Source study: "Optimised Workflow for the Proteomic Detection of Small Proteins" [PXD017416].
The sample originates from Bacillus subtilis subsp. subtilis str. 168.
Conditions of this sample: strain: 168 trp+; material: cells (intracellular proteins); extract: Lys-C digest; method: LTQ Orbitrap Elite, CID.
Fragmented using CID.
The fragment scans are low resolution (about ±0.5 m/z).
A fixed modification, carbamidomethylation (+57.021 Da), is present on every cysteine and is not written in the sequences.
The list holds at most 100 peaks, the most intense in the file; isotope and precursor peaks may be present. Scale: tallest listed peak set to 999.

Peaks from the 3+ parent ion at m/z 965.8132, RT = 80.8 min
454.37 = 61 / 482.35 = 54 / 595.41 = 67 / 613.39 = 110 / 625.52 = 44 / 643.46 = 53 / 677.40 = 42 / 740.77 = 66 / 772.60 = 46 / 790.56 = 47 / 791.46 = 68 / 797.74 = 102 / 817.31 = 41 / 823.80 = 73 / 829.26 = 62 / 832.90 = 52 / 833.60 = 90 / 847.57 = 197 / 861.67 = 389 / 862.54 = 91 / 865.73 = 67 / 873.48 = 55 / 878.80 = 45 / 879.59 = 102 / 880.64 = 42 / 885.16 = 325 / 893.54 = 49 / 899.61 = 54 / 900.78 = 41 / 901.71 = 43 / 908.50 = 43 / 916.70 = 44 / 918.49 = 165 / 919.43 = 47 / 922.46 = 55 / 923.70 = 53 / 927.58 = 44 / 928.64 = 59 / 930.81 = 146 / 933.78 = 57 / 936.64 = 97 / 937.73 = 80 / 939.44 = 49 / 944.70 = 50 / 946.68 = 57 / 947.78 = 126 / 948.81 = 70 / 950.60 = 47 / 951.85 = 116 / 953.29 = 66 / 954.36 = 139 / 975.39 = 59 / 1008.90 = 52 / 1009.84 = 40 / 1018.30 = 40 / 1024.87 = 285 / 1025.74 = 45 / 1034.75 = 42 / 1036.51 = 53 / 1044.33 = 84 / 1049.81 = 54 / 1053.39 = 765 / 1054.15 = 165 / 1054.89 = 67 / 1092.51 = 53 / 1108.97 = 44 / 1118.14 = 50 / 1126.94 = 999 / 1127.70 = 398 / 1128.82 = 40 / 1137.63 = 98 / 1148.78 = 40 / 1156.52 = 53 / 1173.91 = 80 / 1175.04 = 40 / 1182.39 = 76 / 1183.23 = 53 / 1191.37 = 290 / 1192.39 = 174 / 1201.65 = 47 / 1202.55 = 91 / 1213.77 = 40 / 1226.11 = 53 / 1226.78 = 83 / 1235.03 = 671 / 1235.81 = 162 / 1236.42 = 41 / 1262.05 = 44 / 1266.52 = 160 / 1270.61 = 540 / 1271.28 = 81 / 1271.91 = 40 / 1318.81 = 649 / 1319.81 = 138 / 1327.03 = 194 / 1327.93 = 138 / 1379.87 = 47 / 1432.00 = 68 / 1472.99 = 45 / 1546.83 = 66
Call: no confident match
Observed mass: 2894.418 Da